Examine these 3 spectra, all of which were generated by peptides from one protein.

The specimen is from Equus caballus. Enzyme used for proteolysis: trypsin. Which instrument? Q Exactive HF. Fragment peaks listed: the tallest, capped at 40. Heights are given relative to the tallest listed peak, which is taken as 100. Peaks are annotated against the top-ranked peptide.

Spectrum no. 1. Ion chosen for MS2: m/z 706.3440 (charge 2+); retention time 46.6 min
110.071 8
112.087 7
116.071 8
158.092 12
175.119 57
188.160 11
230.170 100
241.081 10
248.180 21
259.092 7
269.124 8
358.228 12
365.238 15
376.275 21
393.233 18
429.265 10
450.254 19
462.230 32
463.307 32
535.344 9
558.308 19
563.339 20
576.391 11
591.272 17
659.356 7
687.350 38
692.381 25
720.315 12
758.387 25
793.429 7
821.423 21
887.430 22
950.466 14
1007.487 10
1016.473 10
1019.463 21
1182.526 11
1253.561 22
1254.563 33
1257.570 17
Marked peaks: 175.119 [y1]; 462.230 [y4]; 591.272 [y5]; 720.315 [y6]; 1019.463 [y9]; 393.233 [b1]; 450.254 [b2]; 563.339 [b3]; 692.381 [b4]; 821.423 [b5]; 950.466 [b6]; 1007.487 [b7]; 158.092 [y1-17]; 365.238 [a1]; 535.344 [a3]; 793.429 [a5]; 112.087 [imm(R-17)]; 230.170 [tag ion]
Possible identities: {"(tmt)-YGIEEEGTER": "99%"}

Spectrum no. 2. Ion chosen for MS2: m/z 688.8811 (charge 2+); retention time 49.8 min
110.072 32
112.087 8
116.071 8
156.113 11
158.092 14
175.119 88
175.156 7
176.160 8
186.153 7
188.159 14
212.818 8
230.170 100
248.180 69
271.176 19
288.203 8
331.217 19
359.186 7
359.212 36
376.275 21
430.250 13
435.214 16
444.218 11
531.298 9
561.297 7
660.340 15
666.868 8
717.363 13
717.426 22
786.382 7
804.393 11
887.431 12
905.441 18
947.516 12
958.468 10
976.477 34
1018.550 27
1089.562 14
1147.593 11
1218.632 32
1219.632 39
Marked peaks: 175.119 [y1]; 288.203 [y2]; 717.426 [y7]; 947.516 [y9]; 1018.550 [y10]; 359.212 [b1]; 430.250 [b2]; 531.298 [b3]; 660.340 [b4]; 717.363 [b5]; 804.393 [b6]; 905.441 [b7]; 976.477 [b8]; 1089.562 [b9]; 158.092 [y1-17]; 271.176 [y2-17]; 786.382 [b6-18]; 887.431 [b7-18]; 958.468 [b8-18]; 331.217 [a1]; 112.087 [imm(R-17)]; 230.170 [tag ion]
Possible identities: {"(tmt)-EATEGSTAILR": "99%"}

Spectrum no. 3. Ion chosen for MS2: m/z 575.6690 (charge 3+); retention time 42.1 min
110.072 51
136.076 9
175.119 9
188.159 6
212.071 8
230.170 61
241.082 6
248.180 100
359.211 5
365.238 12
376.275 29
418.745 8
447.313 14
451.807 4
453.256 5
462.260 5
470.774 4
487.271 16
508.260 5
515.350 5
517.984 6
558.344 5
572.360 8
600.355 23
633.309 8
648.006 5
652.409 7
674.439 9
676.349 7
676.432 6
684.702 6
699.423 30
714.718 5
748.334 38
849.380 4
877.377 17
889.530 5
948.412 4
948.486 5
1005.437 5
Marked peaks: 376.275 [y1]; 447.313 [y2]; 674.439 [y4]; 889.530 [y6]; 359.211 [b1]; 487.271 [b2]; 600.355 [b3]; 699.423 [b4]; 418.745 [b5^2]; 462.260 [b6^2]; 558.344 [y3-17]; 453.256 [b6-18^2]; 572.360 [a3]; 110.072 [imm(H)]; 230.170 [tag ion]
Possible identities: {"(tmt)-EQLVHSQVQAK(tmt)": "99%"}

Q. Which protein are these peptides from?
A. Obscurin (OBSCN, A0A9L0SKN7).